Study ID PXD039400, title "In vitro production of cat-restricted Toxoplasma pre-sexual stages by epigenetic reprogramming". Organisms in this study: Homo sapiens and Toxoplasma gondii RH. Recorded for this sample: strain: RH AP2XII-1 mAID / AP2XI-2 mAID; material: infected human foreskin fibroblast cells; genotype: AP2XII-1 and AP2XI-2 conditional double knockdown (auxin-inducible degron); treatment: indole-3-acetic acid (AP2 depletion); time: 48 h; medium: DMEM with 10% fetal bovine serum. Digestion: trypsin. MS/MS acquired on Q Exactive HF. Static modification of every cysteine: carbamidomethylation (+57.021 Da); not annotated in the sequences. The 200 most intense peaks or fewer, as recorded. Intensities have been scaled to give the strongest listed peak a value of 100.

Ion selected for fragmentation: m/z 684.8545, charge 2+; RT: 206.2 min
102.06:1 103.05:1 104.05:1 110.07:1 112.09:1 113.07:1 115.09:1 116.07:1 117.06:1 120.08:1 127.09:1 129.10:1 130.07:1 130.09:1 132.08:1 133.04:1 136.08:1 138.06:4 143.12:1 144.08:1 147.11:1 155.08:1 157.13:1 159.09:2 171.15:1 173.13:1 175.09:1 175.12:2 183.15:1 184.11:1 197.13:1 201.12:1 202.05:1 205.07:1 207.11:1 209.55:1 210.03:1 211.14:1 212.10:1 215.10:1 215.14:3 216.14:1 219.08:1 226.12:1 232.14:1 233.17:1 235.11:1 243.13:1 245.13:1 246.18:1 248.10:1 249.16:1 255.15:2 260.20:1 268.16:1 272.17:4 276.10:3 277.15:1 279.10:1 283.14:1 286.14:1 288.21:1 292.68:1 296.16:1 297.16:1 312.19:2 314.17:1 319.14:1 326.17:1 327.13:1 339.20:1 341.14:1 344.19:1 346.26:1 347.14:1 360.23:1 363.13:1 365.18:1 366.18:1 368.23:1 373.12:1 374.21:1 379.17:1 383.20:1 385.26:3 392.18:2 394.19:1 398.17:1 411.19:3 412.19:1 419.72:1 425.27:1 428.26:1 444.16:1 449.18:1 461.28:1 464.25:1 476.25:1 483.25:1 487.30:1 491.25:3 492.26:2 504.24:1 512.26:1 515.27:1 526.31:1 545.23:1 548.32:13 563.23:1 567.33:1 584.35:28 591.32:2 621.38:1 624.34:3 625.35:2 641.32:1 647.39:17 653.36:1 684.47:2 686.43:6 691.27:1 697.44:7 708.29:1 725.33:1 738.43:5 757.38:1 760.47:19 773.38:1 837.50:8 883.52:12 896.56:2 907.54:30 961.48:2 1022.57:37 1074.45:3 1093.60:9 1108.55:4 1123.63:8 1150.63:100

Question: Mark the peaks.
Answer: y1 at 175.12 | y2 at 272.17 | y3 at 385.26 | y4 at 548.32 | y5 at 647.39 | y6 at 760.47 | y7 at 907.54 | y8 at 1022.57 | y9 at 1093.60 | y10 at 1150.63 | b2 at 219.08 | b3 at 276.10 | b4 at 347.14 | y2-NH3 at 255.15 | y3-NH3 at 368.23 | b2-CH4SO at 155.08 | b3-CH4SO at 212.10 | b4-CH4SO at 283.14 | b5-CH4SO at 398.17 | b5-H2O at 444.16 | b6-CH4SO at 545.23 | a3 at 248.10 | a4 at 319.14 | LP-CO internal at 183.15 | M(+15.99)G internal at 205.07 | LP internal at 211.14 | YL-CO internal at 249.16 | YL internal at 277.15 | FLV internal at 360.23 | Imm-M at 104.05 | Imm-R-NH3 at 112.09 | Imm-F at 120.08 | Imm-Y at 136.08

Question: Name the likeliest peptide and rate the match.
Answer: AM(+15.99)GADFLVYLPR
Estimated confidence: very high, 99%
Not ruled out: none